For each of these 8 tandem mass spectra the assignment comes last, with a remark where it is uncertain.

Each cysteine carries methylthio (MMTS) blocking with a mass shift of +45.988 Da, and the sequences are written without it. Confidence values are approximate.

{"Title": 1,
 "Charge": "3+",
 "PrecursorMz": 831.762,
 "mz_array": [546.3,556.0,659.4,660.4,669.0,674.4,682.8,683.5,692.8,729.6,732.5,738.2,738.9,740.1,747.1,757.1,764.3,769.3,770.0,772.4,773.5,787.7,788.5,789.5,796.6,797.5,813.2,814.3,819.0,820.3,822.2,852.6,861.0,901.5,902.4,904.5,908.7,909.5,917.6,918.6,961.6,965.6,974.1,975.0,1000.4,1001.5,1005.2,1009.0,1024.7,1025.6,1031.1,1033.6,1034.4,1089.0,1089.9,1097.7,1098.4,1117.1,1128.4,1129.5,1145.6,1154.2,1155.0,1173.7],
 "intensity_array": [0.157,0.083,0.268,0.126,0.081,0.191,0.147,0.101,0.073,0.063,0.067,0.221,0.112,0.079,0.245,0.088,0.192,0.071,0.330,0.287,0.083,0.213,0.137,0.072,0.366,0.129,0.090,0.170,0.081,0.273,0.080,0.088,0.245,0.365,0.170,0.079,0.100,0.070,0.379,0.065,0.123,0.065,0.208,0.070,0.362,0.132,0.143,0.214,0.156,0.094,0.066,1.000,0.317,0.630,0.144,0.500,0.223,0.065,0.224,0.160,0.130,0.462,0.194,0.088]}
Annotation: y5 at 546.3 | y6 +I at 659.4 | y7 +L at 772.4 | y8 +E at 901.5 | y9 +V at 1000.4 | y10 +Q at 1128.4 | y16²⁺ at 904.5 | y17²⁺ +N at 961.6 | y18²⁺ +S at 1005.2 | y19²⁺ +G at 1033.6 | y20²⁺ +Q at 1097.7 | y21²⁺ +I at 1154.2 | y21³⁺ at 770.0 | b13²⁺ at 682.8 | b14²⁺ +Q at 747.1 | b15²⁺ +V at 796.6 | b16²⁺ +E at 861.0 | b17²⁺ +L at 917.6 | b18²⁺ +I at 974.1 | b19²⁺ +N at 1031.1 | b21²⁺ +DG at 1117.1 | b22²⁺ +L at 1173.7 | b8-NH3 at 769.3 | y6+i at 660.4 | y7+i at 773.5 | y8+i at 902.4 | y9+i at 1001.5 | y10+i at 1129.5
Best match: GQIQGSNTLDHNVQVELINDGLK selected as M+1
Probability: 90%
Intensity explained: 57%
Order not shown by the fragments: G1-Q2, T8-V13, D20-G21

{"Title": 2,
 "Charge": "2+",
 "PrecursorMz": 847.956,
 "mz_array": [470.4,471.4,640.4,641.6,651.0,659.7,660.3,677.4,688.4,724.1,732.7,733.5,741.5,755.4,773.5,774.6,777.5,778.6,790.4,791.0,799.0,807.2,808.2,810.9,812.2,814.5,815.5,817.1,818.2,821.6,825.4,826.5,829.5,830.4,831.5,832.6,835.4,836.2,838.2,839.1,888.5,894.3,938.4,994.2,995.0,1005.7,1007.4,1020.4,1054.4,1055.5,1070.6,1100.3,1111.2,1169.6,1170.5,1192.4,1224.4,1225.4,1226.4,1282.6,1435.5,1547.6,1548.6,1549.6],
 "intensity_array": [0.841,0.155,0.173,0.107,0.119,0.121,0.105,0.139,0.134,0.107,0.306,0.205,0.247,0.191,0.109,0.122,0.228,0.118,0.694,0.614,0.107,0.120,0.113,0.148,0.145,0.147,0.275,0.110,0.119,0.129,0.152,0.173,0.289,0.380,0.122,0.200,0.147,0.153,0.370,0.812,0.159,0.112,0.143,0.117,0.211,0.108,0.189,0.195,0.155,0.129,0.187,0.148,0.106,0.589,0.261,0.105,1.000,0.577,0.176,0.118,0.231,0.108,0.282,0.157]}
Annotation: y4 at 470.4 | y6 +GI at 640.4 | y7 +H at 777.5 | y10 +CNE at 1169.6 | y11 +L at 1282.6 | y12²⁺ +A at 677.4 | y13²⁺ +Q at 741.5 | y14²⁺ +V at 791.0 | b9 at 1054.4 | b11 +GI at 1224.4 | b14 +PLI at 1547.6 | y8-H2O at 888.5 | precursor-H2O²⁺ at 838.2 | y4+i at 471.4 | y7+i at 778.6 | b9+i at 1055.5 | y10+i at 1170.5 | b11+i at 1225.4
Best match: LVQALCNEHGIPLIK selected as M+1
Probability: 80%
Other candidates: LVQ[+0.9840]ALCNEHGIPLIK, probability 5%
Protein match: 40S ribosomal protein S12 (BEMITA_LOCUS1958, A0A9P0EWS9)

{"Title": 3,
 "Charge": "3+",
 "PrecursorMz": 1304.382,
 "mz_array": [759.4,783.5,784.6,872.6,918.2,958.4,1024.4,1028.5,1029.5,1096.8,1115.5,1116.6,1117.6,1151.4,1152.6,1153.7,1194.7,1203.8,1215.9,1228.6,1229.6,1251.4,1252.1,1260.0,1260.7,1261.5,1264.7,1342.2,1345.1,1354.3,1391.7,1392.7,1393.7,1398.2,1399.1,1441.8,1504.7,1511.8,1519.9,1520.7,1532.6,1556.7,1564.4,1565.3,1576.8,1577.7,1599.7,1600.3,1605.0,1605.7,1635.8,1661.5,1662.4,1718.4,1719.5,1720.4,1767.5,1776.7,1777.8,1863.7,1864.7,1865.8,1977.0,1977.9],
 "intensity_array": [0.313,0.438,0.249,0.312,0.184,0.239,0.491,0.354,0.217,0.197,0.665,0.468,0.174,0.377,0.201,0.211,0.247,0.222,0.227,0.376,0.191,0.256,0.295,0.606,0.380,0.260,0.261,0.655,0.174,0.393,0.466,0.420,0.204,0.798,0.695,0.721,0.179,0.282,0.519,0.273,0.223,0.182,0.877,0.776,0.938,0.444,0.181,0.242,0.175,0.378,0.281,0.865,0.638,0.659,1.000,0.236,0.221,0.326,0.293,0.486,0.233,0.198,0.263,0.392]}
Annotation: y8 at 759.4 | y9 +L at 872.6 | y11 +GV at 1028.5 | y12 +S at 1115.5 | y13 +I at 1228.6 | y14 +Y at 1391.7 | y15 +L at 1504.7 | y16 +T at 1605.7 | y17 +N at 1719.5 | y18 +G at 1776.7 | y19 +S at 1863.7 | y20 +L at 1977.0 | y31²⁺ at 1564.4 | y32²⁺ +A at 1600.3 | b8 at 783.5 | b16 at 1635.8 | b18²⁺ +QA at 918.2 | b20²⁺ +VL at 1024.4 | b24²⁺ at 1203.8 | b25²⁺ +L at 1260.0 | b26²⁺ +Y at 1342.2 | b27²⁺ +I at 1398.2 | b28²⁺ +S at 1441.8 | b30²⁺ +GV at 1519.9 | b31²⁺ +L at 1576.8 | b32²⁺ +G at 1605.0 | b33²⁺ +L at 1661.5 | b34²⁺ +N at 1718.4 | b19-H2O²⁺ at 958.4 | b24-H2O²⁺ or y24²⁺ at 1194.7 | b25-H2O²⁺ or b25-NH3²⁺ at 1251.4 | b8+i at 784.6 | y11+i at 1029.5 | y12+i at 1116.6 | y13+i at 1229.6 | y14+i at 1392.7 | y17+i at 1720.4 | y18+i at 1777.8 | y19+i at 1864.7 | y20+i at 1977.9
Best match: KIIQSAAAPKPVGPYNQAVLSGNTLYISGVLGLNPSSGK selected as M+1
Probability: 75%
Other candidates: KIIQSAAAPKPVGPYN[+0.9840]QAVLSGNTLYISGVLGLNPSSGK, probability 10%
Protein match: Uncharacterized protein (BEMITA_LOCUS1153, A0A9P0EWB0)

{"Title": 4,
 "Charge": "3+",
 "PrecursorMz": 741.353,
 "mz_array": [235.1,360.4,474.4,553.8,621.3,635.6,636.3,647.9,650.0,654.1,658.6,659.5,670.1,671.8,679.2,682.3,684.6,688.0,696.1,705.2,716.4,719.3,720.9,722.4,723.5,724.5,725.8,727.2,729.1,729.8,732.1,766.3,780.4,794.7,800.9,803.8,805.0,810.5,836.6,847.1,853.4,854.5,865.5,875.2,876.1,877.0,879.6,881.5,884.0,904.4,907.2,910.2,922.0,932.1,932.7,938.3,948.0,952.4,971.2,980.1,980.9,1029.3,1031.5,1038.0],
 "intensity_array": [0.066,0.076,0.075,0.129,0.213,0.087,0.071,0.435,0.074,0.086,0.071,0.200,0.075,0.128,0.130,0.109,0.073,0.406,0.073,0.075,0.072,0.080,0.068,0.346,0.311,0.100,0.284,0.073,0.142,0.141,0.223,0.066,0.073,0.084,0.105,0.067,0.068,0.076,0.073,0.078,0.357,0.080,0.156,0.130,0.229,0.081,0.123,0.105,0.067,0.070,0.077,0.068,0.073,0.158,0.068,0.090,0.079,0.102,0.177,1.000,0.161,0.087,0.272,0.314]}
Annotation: y4 at 474.4 | y5 +F at 621.3 | y6 +T at 722.4 | y7 +M at 853.4 | y8 +V at 952.4 | y11²⁺ +YIQ at 679.2 | y16²⁺ at 980.1 | b10²⁺ at 635.6 | b13²⁺ +VMT at 800.9 | b15²⁺ +FQ at 938.3 | b17²⁺ +QA at 1038.0 | y16-H2O²⁺ at 971.2 | b6-H2O at 716.4 | a2 at 235.1 | b7 or b14-H2O²⁺ at 865.5 | y7+i at 854.5
Best match: DFPSWTMYIQVMTFQQAK selected as M+1
Probability: 98%
Intensity explained: 36%
Order not shown by the fragments: D1-F2, P3-M7, Y8-Q10, Q16-A17

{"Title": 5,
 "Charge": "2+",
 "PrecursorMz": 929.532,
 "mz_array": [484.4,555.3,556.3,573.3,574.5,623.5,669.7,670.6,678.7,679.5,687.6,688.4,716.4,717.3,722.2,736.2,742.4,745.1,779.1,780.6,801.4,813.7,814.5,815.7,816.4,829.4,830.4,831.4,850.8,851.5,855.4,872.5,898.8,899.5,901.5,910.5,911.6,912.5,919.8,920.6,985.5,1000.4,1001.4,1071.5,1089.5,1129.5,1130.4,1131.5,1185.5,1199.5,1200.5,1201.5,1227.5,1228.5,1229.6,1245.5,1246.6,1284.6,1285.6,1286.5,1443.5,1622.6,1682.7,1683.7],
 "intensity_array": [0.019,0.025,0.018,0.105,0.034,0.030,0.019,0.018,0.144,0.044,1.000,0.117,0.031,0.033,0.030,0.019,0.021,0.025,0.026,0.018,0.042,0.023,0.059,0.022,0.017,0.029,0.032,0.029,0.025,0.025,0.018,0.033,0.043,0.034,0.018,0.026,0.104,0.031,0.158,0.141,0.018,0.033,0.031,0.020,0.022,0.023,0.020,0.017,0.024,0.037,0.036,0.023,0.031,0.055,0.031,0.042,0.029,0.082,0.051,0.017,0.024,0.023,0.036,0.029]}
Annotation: y4 at 573.3 | y10 at 1245.5 | y10²⁺ at 623.5 | y11²⁺ +K at 687.6 | y12²⁺ +D at 745.1 | b12 at 1284.6 | y4-H2O at 555.3 | y6-NH3 at 742.4 | y10-H2O at 1227.5 | y10-NH3 at 1228.5 | y11-H2O²⁺ at 678.7 | precursor-H2O²⁺ at 919.8 | y4+i at 574.5 | y10-NH3+i at 1229.6 | y10+i at 1246.6 | b12+i at 1285.6
Best match: ILAADKPYILADELRR selected as M+1
Probability: 99%
Intensity explained: 54%
Protein match: Alpha-actinin, sarcomeric (BEMITA_LOCUS5431, A0A9P0A885)
Order not shown by the fragments: I1-A4, P7-D12, E13-R16

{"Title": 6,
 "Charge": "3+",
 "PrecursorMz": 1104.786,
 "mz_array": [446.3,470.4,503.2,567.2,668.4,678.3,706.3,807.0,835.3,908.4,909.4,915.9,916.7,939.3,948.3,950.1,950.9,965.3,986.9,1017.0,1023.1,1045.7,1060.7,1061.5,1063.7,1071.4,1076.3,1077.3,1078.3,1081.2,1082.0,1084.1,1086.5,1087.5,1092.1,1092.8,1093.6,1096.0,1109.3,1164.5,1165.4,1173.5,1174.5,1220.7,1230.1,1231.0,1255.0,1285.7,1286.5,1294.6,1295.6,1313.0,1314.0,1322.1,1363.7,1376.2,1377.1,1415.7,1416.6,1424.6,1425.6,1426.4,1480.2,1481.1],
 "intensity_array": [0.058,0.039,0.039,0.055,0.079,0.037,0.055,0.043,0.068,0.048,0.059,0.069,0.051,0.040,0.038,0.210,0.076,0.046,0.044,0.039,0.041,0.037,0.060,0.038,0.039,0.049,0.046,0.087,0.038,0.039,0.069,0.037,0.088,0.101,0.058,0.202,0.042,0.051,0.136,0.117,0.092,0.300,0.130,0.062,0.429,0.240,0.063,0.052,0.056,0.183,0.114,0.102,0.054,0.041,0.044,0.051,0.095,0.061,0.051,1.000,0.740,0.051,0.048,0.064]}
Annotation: y5 at 567.2 | y6 +T at 668.4 | y8 +RD at 939.3 | y14²⁺ at 807.0 | y16²⁺ +FA at 915.9 | y18²⁺ +SD at 1017.0 | y19²⁺ +S at 1060.7 | y20²⁺ +P at 1109.3 | y21²⁺ +E at 1173.5 | y22²⁺ +L at 1230.1 | y23²⁺ +E at 1294.6 | y24²⁺ +Y at 1376.2 | y25²⁺ +P at 1424.6 | b8 at 965.3 | b17²⁺ at 950.1 | b23²⁺ at 1322.1 | y21-H2O²⁺ at 1164.5 | b6-NH3 at 706.3 | b7-NH3 at 835.3 | b8-NH3 at 948.3 | b9-H2O at 1076.3 | b9-NH3 at 1077.3 | b23-H2O²⁺ at 1313.0 | b9-NH3+i at 1078.3
Best match: QGCQPYELEPSSDFALSNDEDRDTPSCSK selected as M+2
Probability: 98%
Intensity explained: 50%
Protein match: Peptidase C1A papain C-terminal domain-containing protein (BEMITA_LOCUS10117, A0A9P0G5K5)
Order not shown by the fragments: Q1-Q4, S12-D13, F14-A15, L16-S17, N18-D21, R22-D23, P25-K29

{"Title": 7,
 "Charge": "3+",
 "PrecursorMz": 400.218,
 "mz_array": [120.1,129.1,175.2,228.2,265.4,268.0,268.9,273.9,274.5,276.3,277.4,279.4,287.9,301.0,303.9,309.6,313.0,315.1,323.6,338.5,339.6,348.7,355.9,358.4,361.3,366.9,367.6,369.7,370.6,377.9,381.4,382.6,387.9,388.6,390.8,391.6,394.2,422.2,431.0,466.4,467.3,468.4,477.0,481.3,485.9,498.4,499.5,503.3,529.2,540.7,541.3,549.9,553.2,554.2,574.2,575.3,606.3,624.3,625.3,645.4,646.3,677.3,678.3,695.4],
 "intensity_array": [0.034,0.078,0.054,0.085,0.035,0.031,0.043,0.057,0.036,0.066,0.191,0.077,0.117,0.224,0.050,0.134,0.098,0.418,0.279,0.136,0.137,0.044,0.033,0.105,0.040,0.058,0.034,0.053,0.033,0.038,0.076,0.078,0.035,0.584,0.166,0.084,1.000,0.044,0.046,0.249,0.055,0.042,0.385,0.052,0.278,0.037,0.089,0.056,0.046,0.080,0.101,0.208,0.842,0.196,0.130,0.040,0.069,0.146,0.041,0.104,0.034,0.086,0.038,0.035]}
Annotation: y1 +R at 175.2 | y4 +SQY at 553.2 | y4²⁺ at 277.4 | y5 +A at 624.3 | y5²⁺ at 313.0 | y6 +A at 695.4 | y8²⁺ +FQ at 485.9 | y9²⁺ +K at 549.9 | b2 +VK at 228.2 | b4 +FQ at 503.3 | b5 +A at 574.2 | b5²⁺ at 287.9 | b6 +A at 645.4 | b6²⁺ at 323.6 | y6-H2O at 677.3 | precursor-H2O³⁺ at 394.2 | imm. F at 120.1 | y4+i at 554.2 | b5+i at 575.3 | y5+i at 625.3 | b6+i at 646.3
Best match: VKFQAASQYR selected as M+1
Probability: 99%
Intensity explained: 48%
Order not shown by the fragments: F3-Q4, S7-Y9

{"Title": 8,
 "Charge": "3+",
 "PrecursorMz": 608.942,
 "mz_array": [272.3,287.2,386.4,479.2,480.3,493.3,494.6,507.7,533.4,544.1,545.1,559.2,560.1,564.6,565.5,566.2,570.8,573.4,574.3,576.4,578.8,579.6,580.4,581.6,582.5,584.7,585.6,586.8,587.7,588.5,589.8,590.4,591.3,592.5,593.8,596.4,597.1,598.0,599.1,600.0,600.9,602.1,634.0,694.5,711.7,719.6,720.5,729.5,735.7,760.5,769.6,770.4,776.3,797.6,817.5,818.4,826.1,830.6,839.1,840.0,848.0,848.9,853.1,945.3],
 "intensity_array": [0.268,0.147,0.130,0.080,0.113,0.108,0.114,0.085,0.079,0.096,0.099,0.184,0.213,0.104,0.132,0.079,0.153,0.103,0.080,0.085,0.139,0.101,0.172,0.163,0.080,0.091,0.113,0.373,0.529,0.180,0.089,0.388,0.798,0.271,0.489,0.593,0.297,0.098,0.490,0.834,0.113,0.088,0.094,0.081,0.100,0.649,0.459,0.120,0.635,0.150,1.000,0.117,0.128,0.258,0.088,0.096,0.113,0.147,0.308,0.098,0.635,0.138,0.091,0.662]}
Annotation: y5 at 533.4 | y8 +VGE at 818.4 | y12²⁺ at 634.0 | y15²⁺ +VGD at 769.6 | b2 +CH at 287.2 | b7 at 776.3 | y14²⁺ or y7 at 719.6
Best match: CHVGDAFETVGEGNSKK selected as M+1
Probability: 99%
Intensity explained: 15%
Protein match: DRBM domain-containing protein (BEMITA_LOCUS1659, A0A9N9ZY80)
Order not shown by the fragments: C1-H2, V3-D5, A6-F7, E8-T9, V10-E12, G13-K17

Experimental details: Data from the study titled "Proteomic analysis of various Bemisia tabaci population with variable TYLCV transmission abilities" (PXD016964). Sample origin: Bemisia tabaci. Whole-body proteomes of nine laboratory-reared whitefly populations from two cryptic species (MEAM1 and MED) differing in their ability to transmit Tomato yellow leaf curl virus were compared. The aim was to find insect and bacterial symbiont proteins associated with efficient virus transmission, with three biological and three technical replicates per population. Adults ground in liquid nitrogen, TCA-acetone precipitation, urea solubilisation, DTT reduction, MMTS blocking, trypsin digestion, SPE desalting; nanoLC C18 on LTQ Orbitrap Velos, top-10 DDA, triplicate injections with blanks. Sample details: material: whole adult insects; medium: cotton seedlings. Digest: trypsin. Mass spectrometer used: LTQ Orbitrap Velos. Fragment masses are of low resolution, good to about 0.5 m/z.